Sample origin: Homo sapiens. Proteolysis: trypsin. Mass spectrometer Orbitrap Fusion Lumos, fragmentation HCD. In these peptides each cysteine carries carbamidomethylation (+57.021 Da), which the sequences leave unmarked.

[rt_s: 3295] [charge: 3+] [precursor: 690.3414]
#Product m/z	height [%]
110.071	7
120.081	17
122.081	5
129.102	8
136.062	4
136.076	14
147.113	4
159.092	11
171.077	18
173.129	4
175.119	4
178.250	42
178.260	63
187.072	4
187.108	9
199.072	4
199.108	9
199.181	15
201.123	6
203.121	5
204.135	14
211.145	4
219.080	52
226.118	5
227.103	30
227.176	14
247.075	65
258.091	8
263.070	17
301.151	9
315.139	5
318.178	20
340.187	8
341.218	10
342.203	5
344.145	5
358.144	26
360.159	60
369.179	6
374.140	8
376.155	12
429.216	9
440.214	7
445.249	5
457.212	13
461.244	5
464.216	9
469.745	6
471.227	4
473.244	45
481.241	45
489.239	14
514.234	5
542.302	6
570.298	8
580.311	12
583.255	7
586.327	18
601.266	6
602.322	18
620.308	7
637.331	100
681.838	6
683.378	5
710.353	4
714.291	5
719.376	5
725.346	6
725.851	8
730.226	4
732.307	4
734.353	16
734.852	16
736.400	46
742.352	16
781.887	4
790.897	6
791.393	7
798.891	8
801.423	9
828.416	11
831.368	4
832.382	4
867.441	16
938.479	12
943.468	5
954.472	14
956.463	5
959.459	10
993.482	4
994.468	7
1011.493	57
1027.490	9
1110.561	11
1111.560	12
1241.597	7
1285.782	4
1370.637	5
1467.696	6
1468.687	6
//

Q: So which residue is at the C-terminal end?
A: Lysine, i.e. K.

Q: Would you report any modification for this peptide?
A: Yes, this peptide carries oxidation on M2.

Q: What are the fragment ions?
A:
  147.113 y1 +K
  204.135 y2 +G
  318.178 y3 +N
  481.241 y4 +Y
  580.311 y5 +V
  637.331 y6 +G
  736.400 y7 +V
  867.441 y8 +M
  954.472 y9 +S
  1011.493 y10 +G
  1110.561 y11 +V
  1241.597 y12 +M
  1370.637 y13 +E
  1467.696 y14 +P
  734.353 y14^2
  790.897 y15^2 +L
  263.070 b2 +DM[+15.9949]
  376.155 b3 +I
  489.239 b4 +I
  602.322 b5 +L
  828.416 b7 +PE
  959.459 b8 +M
  129.102 y1-H2O
  187.108 y2-NH3
  301.151 y3-NH3
  464.216 y4-NH3
  620.308 y6-NH3
  719.376 y7-NH3
  993.482 y10-H2O
  994.468 y10-NH3
  725.346 y14-H2O^2
  781.887 y15-H2O^2
  199.072 b2-CH4SO
  358.144 b3-H2O
  471.227 b4-H2O
  461.244 a4
  199.108 internal PE-CO
  199.181 internal II-CO
  211.145 internal LP
  219.080 internal SM
  227.103 internal PE
  227.176 internal II
  340.187 internal LPE
  360.159 internal EMV
  457.212 internal PEMV
  514.234 internal PEMVG
  601.266 internal PEMVGS
  136.076 Imm-Y
  725.851 y14-H2O^2 isotope
  734.852 y14^2 isotope
  791.393 y15^2 isotope
  1111.560 y11 isotope

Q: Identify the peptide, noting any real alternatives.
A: DM[+15.9949]IILPEMVGSMVGVYNGK [high]

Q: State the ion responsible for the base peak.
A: The peak at m/z 637.331 belongs to y6, i.e. the last 6 residues (GVYNGK), charge 1+.

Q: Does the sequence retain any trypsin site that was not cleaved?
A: No missed sites.

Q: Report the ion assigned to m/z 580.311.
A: The peak at m/z 580.311 is the ion y5, which here means the last 5 residues (VYNGK), charge 1+.